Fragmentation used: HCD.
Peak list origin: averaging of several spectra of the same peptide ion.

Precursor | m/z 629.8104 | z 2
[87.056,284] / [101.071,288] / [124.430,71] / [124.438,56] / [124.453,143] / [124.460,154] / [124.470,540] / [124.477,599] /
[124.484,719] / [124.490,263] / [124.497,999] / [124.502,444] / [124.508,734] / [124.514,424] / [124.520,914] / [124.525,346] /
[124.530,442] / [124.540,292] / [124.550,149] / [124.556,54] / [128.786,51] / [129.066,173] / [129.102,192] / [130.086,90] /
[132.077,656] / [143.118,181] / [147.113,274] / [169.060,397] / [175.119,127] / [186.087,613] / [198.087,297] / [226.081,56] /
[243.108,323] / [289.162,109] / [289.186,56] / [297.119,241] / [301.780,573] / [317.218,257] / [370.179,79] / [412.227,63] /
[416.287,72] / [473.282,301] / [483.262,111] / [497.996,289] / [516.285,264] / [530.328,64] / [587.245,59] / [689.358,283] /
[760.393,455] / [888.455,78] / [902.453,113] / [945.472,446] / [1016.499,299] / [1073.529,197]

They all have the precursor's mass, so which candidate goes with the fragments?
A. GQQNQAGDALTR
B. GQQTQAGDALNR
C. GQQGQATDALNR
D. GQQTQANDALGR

C, peptide GQQGQATDALNR.

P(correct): 0.99
Assigned peaks:
mz,ion
175.119,y1
289.162,y2
473.282,y4
689.358,y6
760.393,y7
888.455,y8
945.472,y9
1073.529,y10
186.087,b2
169.060,b2-NH3
297.119,b3-NH3
87.056,immonium N
101.071,immonium Q